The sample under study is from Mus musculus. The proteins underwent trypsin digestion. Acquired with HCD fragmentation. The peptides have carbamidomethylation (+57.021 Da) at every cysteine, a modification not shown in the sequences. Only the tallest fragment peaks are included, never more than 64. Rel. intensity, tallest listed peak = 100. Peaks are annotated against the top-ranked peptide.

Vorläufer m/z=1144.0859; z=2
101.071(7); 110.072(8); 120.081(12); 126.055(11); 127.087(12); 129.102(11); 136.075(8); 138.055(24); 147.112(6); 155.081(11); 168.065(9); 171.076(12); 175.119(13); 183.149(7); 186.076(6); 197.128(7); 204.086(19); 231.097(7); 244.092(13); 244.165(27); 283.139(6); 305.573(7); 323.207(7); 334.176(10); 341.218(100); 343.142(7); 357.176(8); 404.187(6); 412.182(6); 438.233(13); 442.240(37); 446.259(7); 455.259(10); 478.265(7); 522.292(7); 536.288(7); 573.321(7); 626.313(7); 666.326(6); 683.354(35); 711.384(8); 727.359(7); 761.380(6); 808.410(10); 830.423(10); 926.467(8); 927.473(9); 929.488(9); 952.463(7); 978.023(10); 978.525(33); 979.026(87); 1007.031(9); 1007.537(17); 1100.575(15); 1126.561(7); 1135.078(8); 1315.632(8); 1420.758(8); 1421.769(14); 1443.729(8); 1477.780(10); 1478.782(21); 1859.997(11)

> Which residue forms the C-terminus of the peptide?
Lysine, K.

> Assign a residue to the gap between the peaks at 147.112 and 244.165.
The gap equals 97.053 and corresponds to proline (P), which has a residue mass of 97.053.

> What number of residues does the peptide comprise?
A total of 21 residues.

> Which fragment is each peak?
147.112	y1
244.165	y2
341.218	y3
455.259	y4
683.354	y6
830.423	y7
1315.632	y11
1443.729	y12
929.488	y16(2+)
231.097	b2
129.102	y1-H2O
323.207	y3-H2O
438.233	y4-NH3
666.326	y6-NH3
412.182	b5-H2O
626.313	b7-H2O
727.359	b8-H2O
1135.078	parent-H2O(2+)
343.142	int. PMN
357.176	int. DQI
101.071	immonium Q
120.081	immonium F

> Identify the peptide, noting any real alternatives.
TEAGATLTVKEDQIFPMNPPK (0.99)